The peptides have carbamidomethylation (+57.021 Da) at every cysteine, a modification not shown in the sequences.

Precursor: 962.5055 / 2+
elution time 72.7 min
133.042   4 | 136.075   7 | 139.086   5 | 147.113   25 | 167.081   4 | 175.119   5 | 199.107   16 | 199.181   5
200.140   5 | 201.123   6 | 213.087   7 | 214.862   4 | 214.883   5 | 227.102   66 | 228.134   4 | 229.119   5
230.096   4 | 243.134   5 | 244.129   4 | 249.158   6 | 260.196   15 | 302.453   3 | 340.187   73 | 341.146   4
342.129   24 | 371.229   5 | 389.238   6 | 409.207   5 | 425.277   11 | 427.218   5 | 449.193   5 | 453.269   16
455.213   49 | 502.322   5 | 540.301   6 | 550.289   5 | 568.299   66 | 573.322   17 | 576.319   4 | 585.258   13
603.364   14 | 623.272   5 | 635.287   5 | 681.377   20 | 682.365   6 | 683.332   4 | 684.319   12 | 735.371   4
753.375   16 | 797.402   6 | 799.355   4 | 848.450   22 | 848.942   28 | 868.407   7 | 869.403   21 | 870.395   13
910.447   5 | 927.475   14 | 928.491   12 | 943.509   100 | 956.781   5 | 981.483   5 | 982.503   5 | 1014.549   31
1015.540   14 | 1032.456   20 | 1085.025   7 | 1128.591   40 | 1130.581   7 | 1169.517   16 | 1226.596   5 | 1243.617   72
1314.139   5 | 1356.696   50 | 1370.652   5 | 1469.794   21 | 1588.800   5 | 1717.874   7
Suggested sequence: IDPELIDNAPNETIEIK
Match confidence: good, 90%
Chemical formula: C84H138N20O31
Precursor mass error: +6.6 ppm
Share of listed intensity explained: 69%
Protein match: Uncharacterized protein (100117546, A0A7M7G2U8)
Location: 29-45
Organism: Nasonia vitripennis
Measured neutral mass: 1922.996 Da
Residues the ladder does not order: I1-D2, P3-E4, P10-E12
What each peak is: y1 at 147.113; internal PE-CO at 199.107; a2 at 201.123; internal DP at 213.087; internal PE at 227.102; b2 at 229.119; internal EL at 243.134; y2 at 260.196; internal PEL at 340.187; internal PNE at 341.146; internal DPE at 342.129; y3-H2O at 371.229; y3 at 389.238; a4 at 427.218; internal PELI at 453.269; b4 at 455.213; y4 at 502.322; a5 at 540.301; b5-H2O at 550.289; b5 at 568.299; y5 at 603.364; b6 at 681.377; internal PNETIE at 684.319; y15^2+ at 848.450; b8 at 910.447; y8 at 943.509; b9 at 981.483; y9 at 1014.549; y10 at 1128.591; y11-NH3 at 1226.596; y11 at 1243.617; y12 at 1356.696; y13 at 1469.794

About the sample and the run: Source species: Nasonia vitripennis. Peptides were generated by digestion with trypsin. Instrument: Q Exactive HF.